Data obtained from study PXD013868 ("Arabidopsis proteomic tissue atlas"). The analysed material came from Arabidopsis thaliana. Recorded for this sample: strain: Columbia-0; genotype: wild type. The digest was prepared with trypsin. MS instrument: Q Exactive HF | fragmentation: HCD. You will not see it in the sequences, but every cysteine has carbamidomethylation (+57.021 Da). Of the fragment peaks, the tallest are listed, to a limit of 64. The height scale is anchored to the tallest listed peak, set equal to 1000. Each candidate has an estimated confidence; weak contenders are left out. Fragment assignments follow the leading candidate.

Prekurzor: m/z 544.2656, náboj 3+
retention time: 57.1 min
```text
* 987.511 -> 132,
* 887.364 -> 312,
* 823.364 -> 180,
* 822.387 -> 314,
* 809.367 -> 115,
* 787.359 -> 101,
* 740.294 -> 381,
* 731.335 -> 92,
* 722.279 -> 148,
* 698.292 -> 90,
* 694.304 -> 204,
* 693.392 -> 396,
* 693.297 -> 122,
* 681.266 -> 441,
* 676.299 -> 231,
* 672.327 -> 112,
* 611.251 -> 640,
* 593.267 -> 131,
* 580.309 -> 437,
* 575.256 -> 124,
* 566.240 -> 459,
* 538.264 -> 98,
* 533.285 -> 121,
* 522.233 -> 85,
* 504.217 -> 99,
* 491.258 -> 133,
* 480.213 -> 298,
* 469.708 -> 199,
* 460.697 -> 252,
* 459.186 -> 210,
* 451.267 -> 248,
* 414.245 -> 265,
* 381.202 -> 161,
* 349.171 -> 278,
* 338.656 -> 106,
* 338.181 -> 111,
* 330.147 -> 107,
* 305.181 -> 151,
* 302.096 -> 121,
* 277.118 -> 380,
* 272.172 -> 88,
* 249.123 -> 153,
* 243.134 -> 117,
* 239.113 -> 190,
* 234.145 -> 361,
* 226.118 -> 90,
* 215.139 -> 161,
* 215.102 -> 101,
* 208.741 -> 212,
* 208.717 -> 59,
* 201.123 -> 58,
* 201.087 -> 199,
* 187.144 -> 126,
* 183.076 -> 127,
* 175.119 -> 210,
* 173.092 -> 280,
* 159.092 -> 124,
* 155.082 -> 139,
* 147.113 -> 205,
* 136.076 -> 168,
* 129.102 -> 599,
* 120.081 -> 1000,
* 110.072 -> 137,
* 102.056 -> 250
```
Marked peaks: 175.119 -> y1, 338.181 -> y2, 451.267 -> y3, 580.309 -> y4, 693.392 -> y5, 533.285 -> y8++, 566.240 -> b4, 681.266 -> b5, 809.367 -> b6, 469.708 -> b7++, 460.697 -> b7-H2O++, 538.264 -> p-H2O+++, 102.056 -> immonium E, 136.076 -> immonium Y
Candidate peptides: {"RYMDDKELELYR": "confident, 99%"}
Molecular formula: C71H111N19O23S
Precursor mass error: -4.4 ppm
Explained intensity: 26%
Probably co-isolated: KEMDINLDEEAAPR, charge 3, m/z 544.26; its peaks: 272.172 -> y2, 414.245 -> y4, 504.217 -> b4, 672.327 -> y6, 731.335 -> b6, 787.359 -> y7